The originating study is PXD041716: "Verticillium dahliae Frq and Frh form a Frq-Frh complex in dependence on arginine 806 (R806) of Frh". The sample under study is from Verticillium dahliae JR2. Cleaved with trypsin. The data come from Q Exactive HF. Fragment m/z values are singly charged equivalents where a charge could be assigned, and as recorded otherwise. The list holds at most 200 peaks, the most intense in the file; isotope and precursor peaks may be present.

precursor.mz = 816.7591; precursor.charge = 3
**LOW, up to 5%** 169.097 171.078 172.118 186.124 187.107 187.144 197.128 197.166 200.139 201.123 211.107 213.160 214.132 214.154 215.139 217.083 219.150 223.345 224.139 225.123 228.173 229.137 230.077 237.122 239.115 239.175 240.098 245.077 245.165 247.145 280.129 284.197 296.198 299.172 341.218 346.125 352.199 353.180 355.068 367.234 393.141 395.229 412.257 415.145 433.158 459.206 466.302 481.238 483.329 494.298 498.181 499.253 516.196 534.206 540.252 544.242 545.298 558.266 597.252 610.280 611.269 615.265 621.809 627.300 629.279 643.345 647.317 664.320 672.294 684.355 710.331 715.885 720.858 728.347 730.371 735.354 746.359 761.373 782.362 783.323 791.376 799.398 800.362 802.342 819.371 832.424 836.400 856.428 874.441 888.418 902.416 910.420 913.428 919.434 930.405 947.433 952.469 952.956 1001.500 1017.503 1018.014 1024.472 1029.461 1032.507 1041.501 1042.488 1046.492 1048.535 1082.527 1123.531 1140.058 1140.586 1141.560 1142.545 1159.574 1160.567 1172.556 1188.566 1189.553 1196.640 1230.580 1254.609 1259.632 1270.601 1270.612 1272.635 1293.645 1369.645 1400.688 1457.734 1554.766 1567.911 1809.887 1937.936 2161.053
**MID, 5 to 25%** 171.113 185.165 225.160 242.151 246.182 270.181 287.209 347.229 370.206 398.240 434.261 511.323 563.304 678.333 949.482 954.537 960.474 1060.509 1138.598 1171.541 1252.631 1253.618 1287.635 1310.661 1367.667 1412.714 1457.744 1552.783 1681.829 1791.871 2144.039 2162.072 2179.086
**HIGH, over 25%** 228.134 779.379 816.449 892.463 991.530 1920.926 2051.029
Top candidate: GLVQLQQEK[Carbamidomethyl]DNFVITDESTVK 80%; else GLVQLQQE[Carbamidomethyl]KDNFVITDESTVK 5%; else other 15%
These differ only in where the modification sits.
Fragment assignments (top candidate): {"171.11": "b2", "172.12": "b2 isotope", "185.17": "int(LV-CO)", "187.14": "int(IT-CO)", "197.13": "int(IT-H2O)", "200.14": "int(VQ-CO)", "201.12": "int(TV)", "213.16": "int(LV)", "214.15": "int(QL-CO)", "215.14": "int(IT)", "217.08": "int(TD)", "219.15": "int(FV-CO)", "228.13": "int(VQ)", "228.17": "y2-H2O", "229.14": "int(VQ) isotope", "230.08": "int(DN)", "242.15": "int(QL)", "245.08": "int(DE)", "246.18": "y2", "247.15": "int(FV)", "270.18": "b3", "341.22": "int(LVQ)", "346.13": "int(TDE)", "347.23": "y3", "370.21": "int(QLQ)", "398.24": "b4", "433.16": "int(TDES)", "434.26": "y4", "459.21": "int(ITDE)", "483.33": "a5", "494.30": "b5-NH3", "499.25": "int(LQQE)", "511.32": "b5", "545.30": "y5-H2O", "563.30": "y5", "678.33": "y6", "720.86": "b12-NH3++", "761.37": "y7-H2O", "779.38": "y7", "892.46": "y8", "960.47": "y16-H2O++", "991.53": "y9", "1017.50": "y17-NH3++", "1138.60": "y10", "1252.63": "y11", "1293.65": "b11-NH3", "1310.66": "b11", "1367.67": "y12", "1457.73": "b12", "1552.78": "y13", "1681.83": "y14", "1791.87": "y15-H2O", "1809.89": "y15", "1920.93": "y16-NH3", "1937.94": "y16", "2051.03": "y17", "2162.07": "y18-NH3", "2179.09": "y18"}